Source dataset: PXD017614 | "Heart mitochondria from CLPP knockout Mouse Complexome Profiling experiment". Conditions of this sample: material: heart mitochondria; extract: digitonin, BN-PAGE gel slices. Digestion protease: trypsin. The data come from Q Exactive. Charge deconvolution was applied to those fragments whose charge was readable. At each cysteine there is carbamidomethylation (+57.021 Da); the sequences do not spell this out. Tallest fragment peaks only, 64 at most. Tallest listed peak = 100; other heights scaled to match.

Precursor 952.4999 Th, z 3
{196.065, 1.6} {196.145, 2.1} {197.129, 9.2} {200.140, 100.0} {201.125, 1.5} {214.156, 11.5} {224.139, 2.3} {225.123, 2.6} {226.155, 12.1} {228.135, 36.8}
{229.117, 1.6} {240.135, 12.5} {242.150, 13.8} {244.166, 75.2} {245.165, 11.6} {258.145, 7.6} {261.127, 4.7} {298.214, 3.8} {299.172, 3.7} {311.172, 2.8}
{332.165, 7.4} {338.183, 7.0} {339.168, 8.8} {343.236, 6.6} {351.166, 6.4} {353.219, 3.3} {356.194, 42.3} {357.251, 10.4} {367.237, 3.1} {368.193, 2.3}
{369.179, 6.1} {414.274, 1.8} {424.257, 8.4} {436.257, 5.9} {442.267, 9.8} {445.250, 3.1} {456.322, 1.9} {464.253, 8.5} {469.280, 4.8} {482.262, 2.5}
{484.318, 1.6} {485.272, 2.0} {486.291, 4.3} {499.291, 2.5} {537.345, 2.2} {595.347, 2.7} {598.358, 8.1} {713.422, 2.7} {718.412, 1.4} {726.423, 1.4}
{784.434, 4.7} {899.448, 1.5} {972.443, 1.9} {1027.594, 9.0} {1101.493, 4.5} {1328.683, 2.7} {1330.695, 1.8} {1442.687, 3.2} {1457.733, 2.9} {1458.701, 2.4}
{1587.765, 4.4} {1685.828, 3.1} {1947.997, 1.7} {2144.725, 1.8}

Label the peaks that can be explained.
244.166 -> y2 +PK, 357.251 -> y3 +I, 486.291 -> y4 +E, 713.422 -> y6 +QV, 1027.594 -> y8 +WK, 1328.683 -> y11 +GED, 1457.733 -> y12 +E, 1685.828 -> y14 +VE, 228.135 -> b2 +NI, 356.194 -> b3 +Q, 469.280 -> b4 +L, 726.423 -> b7 +GSL, 226.155 -> y2-H2O, 338.183 -> b3-H2O, 339.168 -> b3-NH3, 200.140 -> a2, 201.125 -> internal-SL, 214.156 -> internal-IQ-CO, 229.117 -> internal-VE, 240.135 -> internal-LGS-H2O, 242.150 -> internal-IQ, 258.145 -> internal-LGS, 261.127 -> internal-LM(ox), 298.214 -> internal-LIA, 299.172 -> internal-QLG, 332.165 -> internal-ALM(ox), 445.250 -> internal-IALM(ox), 485.272 -> internal-KQVE

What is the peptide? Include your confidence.
1. NIQLGSLIALM(ox)VEEGEDWKQVEIPK, probability 99%